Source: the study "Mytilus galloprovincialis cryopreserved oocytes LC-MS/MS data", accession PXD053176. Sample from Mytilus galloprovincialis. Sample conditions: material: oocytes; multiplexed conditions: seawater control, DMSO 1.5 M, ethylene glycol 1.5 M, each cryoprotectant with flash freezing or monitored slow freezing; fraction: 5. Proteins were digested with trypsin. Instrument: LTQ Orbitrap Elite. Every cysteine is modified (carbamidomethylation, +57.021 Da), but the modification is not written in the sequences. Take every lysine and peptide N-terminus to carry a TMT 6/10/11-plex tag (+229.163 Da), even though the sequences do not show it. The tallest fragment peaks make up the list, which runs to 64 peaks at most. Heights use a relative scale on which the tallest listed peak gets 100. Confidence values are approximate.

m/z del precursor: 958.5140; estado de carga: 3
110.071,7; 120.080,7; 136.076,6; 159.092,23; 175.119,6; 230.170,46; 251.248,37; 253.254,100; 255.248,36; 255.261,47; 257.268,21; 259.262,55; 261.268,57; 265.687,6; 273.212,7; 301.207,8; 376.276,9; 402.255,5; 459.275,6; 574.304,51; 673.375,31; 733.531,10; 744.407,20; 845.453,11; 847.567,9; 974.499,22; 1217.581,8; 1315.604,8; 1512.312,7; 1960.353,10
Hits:
- ATGDVATEWGQLEEFYNKK, probability 99%
Modified residues: only the fixed ones; Chemical formula: C122[13C]12H204N27[15N]3O39; Matched intensity: 40%; Backbone bonds with an ion: 11 of 18; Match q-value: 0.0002; Order taken from the database: W9-Y16
Assigned peaks: 376.28 y1 | 733.53 y2 | 847.57 y3 | 301.21 b1 | 402.26 b2 | 459.28 b3 | 574.30 b4 | 673.38 b5 | 744.41 b6 | 845.45 b7 | 974.50 b8 | 273.21 a1 | 120.08 Imm-F | 136.08 Imm-Y | 159.09 Imm-W | 230.17 tag ion